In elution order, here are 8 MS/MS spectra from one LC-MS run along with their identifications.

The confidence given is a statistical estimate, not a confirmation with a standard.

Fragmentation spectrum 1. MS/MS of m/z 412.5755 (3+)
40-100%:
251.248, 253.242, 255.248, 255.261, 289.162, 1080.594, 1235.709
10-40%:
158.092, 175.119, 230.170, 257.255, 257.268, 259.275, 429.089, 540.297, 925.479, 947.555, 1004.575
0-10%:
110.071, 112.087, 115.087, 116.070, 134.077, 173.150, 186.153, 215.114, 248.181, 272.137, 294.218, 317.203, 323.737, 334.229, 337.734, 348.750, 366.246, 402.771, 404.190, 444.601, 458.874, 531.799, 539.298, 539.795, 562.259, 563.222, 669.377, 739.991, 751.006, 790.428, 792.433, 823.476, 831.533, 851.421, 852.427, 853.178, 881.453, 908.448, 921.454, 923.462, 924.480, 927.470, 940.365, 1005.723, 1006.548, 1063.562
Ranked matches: {"[TMT6plex]-SK[TMT6plex]GTDGGR": 0.90}
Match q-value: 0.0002; Protein's organism: Cyprinodon variegatus; Observed mass: 1234.705 Da
Ions assigned:
mz,ion
112.087,imm. R-NH3
158.092,y(1)-NH3
175.119,y(1)
215.114,y(2)-NH3
230.170,tag ion
272.137,y(3)-NH3
289.162,y(3)
317.203,b(1)
337.734,b(2)++
366.246,b(3)++
404.190,y(4)
562.259,y(6)
947.555,b(5)
1004.575,b(6)
1235.709,prec

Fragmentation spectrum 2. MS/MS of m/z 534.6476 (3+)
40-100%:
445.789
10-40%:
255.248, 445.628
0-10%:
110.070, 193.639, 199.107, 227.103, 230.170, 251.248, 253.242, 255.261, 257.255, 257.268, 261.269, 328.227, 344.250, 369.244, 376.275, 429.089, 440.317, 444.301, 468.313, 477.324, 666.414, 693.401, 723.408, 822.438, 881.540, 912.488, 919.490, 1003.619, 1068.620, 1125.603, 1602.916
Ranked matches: {"[TMT6plex]-RVPTPETDTK[TMT6plex]": 0.90}
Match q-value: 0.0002; Protein's organism: Cyprinodon variegatus; Observed mass: 1600.921 Da
Ions assigned:
mz,ion
193.639,b(1)++
230.170,tag ion
376.275,y(1)
468.313,b(2)-NH3
477.324,y(2)
666.414,b(4)-NH3
693.401,y(4)
822.438,y(5)
919.490,y(6)
1125.603,b(8)

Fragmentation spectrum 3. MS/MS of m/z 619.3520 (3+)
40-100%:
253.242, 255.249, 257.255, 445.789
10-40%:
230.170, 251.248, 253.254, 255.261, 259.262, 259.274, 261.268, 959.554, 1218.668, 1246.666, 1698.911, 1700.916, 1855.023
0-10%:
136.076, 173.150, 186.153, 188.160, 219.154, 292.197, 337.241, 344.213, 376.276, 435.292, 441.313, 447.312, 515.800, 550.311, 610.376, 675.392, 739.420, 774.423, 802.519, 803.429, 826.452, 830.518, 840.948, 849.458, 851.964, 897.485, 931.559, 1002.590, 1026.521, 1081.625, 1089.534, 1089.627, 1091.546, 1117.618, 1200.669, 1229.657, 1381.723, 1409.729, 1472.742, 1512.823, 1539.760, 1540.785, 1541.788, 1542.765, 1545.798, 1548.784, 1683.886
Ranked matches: {"[TMT6plex]-NK[TMT6plex]EEASEYAK[TMT6plex]": 0.99}
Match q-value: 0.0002; Protein's organism: Cyprinodon variegatus; Observed mass: 1855.034 Da
Ions assigned:
mz,ion
136.076,imm. Y
230.170,tag ion
344.213,b(1)
376.276,y(1)
447.312,y(2)
515.800,b(5)++
550.311,b(6)-H2O++
610.376,y(3)
739.420,y(4)
802.519,a(3)
826.452,y(5)
830.518,b(3)
897.485,y(6)
931.559,a(4)
959.554,b(4)
1026.521,y(7)
1089.627,a(6)
1117.618,b(6)
1218.668,a(7)
1246.666,b(7)
1409.729,b(8)
1512.823,y(9)

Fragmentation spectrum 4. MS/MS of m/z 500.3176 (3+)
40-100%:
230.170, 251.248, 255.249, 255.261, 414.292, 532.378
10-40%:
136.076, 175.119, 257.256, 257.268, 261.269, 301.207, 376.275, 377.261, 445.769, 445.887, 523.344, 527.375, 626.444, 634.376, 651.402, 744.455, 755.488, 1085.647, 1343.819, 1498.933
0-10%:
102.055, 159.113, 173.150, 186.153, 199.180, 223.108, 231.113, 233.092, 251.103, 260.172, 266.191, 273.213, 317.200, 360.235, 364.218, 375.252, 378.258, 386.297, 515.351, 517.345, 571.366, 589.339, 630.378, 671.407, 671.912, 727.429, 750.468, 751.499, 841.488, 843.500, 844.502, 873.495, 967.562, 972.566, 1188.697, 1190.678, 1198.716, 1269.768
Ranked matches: {"[TMT6plex]-AIIVEPDK[TMT6plex]R": 0.99}
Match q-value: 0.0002; Observed mass: 1497.931 Da
Ions assigned:
mz,ion
102.055,imm. E
175.119,y(1)
230.170,tag ion
273.213,a(1)
301.207,b(1)
364.218,y(4)-NH3++
386.297,a(2)
414.292,b(2)
515.351,y(2)-NH3
527.375,b(3)
532.378,y(2)
626.444,b(4)
630.378,y(3)-NH3
727.429,y(4)-NH3
744.455,y(4)
755.488,b(5)
873.495,y(5)
967.562,b(7)
972.566,y(6)
1085.647,y(7)
1498.933,prec

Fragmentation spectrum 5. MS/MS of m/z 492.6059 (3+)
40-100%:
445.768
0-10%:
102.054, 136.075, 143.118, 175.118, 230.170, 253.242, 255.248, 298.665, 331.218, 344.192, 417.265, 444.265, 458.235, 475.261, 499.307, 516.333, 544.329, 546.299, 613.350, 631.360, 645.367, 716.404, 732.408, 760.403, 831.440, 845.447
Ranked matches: {"[TMT6plex]-TNVSEAVANSVR": 0.99}
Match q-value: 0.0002; Protein's organism: Cyprinodon variegatus; Observed mass: 1474.796 Da
Ions assigned:
mz,ion
102.054,imm. E
175.118,y(1)
230.170,tag ion
331.218,b(1)
344.192,y(3)-NH3
417.265,a(2)
458.235,y(4)-NH3
475.261,y(4)
516.333,a(3)
544.329,b(3)
546.299,y(5)
613.350,b(4)-H2O
631.360,b(4)
645.367,y(6)
716.404,y(7)
732.408,a(5)
760.403,b(5)
831.440,b(6)
845.447,y(8)

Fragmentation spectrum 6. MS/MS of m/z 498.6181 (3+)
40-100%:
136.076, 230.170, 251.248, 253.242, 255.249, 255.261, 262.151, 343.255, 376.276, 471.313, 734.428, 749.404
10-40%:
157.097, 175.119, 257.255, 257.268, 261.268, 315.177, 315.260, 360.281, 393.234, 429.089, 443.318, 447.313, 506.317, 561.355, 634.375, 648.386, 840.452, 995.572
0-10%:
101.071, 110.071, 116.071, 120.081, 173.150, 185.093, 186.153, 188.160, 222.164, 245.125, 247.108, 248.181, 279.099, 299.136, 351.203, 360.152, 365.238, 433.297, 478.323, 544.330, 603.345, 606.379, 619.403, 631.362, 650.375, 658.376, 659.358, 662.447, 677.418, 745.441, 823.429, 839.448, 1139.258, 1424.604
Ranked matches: {"[TMT6plex]-LQYDPSNAK[TMT6plex]": 0.99}
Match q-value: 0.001; Protein's organism: Cyprinodon variegatus; Observed mass: 1492.832 Da
Ions assigned:
mz,ion
101.071,imm. Q
136.076,imm. Y
230.170,tag ion
299.136,PSN internal
315.260,a(1)
343.255,b(1)
376.276,y(1)
443.318,a(2)
447.313,y(2)
471.313,b(2)
544.330,y(3)-NH3
561.355,y(3)
606.379,a(3)
631.362,y(4)-NH3
634.375,b(3)
648.386,y(4)
745.441,y(5)
749.404,b(4)

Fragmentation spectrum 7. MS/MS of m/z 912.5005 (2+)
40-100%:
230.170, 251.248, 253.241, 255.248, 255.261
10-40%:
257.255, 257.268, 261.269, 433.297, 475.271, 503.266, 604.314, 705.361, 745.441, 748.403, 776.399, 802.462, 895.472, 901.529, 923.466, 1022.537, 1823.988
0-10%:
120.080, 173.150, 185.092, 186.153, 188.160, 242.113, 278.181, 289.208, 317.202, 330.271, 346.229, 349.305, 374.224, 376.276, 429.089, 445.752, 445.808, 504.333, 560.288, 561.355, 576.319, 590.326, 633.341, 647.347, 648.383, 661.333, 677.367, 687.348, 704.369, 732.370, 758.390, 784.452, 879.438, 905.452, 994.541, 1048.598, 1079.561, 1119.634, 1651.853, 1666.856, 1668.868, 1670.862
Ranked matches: {"[TMT6plex]-SGETTAFVGPSGAGK[TMT6plex]": 0.99}
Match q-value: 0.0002; Observed mass: 1822.986 Da
Ions assigned:
mz,ion
120.080,imm. F
230.170,tag ion
242.113,GPS internal
289.208,a(1)
317.202,b(1)
346.229,a(2)
374.224,b(2)
376.276,y(1)
433.297,y(2)
475.271,a(3)
503.266,b(3)
504.333,y(3)
561.355,y(4)
576.319,a(4)
604.314,b(4)
648.383,y(5)
677.367,a(5)
687.348,b(5)-H2O
705.361,b(5)
745.441,y(6)
748.403,a(6)
758.390,b(6)-H2O
776.399,b(6)
784.452,y(7)-H2O
802.462,y(7)
895.472,a(7)
901.529,y(8)
905.452,b(7)-H2O
923.466,b(7)
994.541,a(8)
1022.537,b(8)
1048.598,y(9)
1079.561,b(9)
1119.634,y(10)
1823.988,prec

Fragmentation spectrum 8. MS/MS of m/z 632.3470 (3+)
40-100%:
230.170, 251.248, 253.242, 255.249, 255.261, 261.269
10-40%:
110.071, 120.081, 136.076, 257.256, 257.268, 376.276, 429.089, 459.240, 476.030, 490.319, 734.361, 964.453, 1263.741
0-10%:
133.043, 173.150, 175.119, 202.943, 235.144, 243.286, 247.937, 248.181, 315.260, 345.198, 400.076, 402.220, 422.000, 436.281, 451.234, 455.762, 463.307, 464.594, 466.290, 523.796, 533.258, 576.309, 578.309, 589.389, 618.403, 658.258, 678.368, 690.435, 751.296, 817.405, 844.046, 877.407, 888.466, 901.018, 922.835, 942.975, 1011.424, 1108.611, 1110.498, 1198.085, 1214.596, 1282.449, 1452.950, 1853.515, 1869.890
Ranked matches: {"[TMT6plex]-DNFQTEIQTVNK[TMT6plex]": 0.90}
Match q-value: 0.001; Protein's organism: Cyprinodon variegatus; Observed mass: 1894.019 Da
Ions assigned:
mz,ion
120.081,imm. F
230.170,tag ion
345.198,b(1)
376.276,y(1)
459.240,b(2)
466.290,y(6)++
490.319,y(2)
578.309,a(3)
589.389,y(3)
690.435,y(4)
734.361,b(4)
817.405,b(5)-H2O
964.453,b(6)

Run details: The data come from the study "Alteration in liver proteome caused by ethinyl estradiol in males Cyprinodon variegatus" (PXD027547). The specimen is from Cyprinodon variegatus. The sample: run type: fraction series; material: liver; sex: male; TMT mix: 5 ethinyl estradiol 100 ng/L pools and 5 solvent control (DMSO) pools; time: 7 days exposure. Protease for the digest: trypsin. Note that the instrument was LTQ Orbitrap Elite.